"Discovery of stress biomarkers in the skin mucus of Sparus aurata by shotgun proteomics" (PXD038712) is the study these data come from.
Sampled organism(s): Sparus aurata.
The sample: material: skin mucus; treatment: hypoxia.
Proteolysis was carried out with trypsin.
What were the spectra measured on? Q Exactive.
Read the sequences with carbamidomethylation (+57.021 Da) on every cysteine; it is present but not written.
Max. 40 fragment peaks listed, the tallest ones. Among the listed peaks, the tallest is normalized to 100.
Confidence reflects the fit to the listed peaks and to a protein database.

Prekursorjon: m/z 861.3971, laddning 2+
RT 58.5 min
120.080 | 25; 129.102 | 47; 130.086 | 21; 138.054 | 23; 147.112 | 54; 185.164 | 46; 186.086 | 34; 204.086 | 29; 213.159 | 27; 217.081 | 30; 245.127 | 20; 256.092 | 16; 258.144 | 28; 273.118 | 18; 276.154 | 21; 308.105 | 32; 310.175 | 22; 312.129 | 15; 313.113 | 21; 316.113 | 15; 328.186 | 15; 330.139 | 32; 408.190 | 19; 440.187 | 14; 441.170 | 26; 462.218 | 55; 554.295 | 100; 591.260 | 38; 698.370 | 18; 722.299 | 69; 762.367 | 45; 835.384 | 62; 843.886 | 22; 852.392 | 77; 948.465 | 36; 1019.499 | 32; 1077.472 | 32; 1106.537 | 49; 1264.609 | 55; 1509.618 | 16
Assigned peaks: y1 147.112, y2 276.154, y4 462.218, y5 591.260, y6 722.299, y7 835.384, y8 948.465, y9 1019.499, y10 1106.537, y12 1264.609, b2 186.086, b3 273.118, b4 330.139, y1-H2O 129.102, y1-NH3 130.086, y2-H2O 258.144, b3-NH3 256.092, b4-H2O 312.129, b4-NH3 313.113, b5-H2O 440.187, b5-NH3 441.170, parent-H2O 2+ 852.392, int. EGE 316.113
Peptide matches:
1. QGSGQGTSALLMEGEEK - very likely
PTMs: none | Calculated mass: 1720.7938 Da | Precursor error: -8.2 ppm | Explained intensity: 62% | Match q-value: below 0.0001 | Protein: Ubiquitin protein ligase E3 component n-recognin 4 (UBR4, A0A671TLH6) | Residues: 1578-1594 | Protein's organism: Sparus aurata | Order taken from the database: Q1-G2, G6-T7, G14-E15